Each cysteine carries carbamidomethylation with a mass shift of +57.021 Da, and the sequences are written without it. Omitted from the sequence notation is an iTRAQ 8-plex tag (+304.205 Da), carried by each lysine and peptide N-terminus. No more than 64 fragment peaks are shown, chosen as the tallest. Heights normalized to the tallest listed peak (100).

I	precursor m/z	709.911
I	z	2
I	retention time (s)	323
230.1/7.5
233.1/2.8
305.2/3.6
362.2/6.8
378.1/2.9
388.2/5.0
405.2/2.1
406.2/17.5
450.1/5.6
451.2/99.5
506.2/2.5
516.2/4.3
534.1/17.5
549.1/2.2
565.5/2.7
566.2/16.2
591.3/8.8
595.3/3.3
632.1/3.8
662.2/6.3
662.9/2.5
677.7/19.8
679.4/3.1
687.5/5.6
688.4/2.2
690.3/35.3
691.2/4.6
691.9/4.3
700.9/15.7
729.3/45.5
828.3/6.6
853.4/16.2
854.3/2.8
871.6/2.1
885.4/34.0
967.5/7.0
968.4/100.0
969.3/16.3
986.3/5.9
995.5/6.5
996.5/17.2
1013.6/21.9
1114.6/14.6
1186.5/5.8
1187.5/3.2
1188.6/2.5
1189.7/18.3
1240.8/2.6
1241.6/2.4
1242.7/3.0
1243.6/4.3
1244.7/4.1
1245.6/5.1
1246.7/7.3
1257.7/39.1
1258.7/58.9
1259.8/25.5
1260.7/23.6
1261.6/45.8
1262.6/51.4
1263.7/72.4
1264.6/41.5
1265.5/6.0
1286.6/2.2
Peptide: TQGVYDK 99%
Modifications: only the fixed ones | Monoisotopic mass: 1417.8027 Da | Protein: Nuclear segregation protein BFR1 (BFR1, P38934) | Residues: 200-206 | Taxon: Saccharomyces cerevisiae | Neutral mass: 1417.807 Da | Order not fixed by the main ion series: none
Peak labels: 968.4 is b6, 451.2 is y1, 729.3 is y3, 690.3 is b4, 885.4 is y5, 1013.6 is y6, 406.2 is b1, 534.1 is b2, 996.5 is y6-NH3, 969.3 is b6 iso1, 566.2 is y2, 853.4 is b5, 700.9 is precursor-H2O^2, 591.3 is b3, 995.5 is y6-H2O, 691.2 is b4 iso1, 516.2 is b2-H2O, 378.1 is a1, 854.3 is b5 iso1, 506.2 is a2

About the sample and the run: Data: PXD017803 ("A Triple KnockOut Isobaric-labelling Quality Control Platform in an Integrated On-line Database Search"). Species: Saccharomyces cerevisiae. Proteins were cut into peptides with trypsin. Fragmented using CID. The fragment scans are low resolution (about ±0.5 m/z).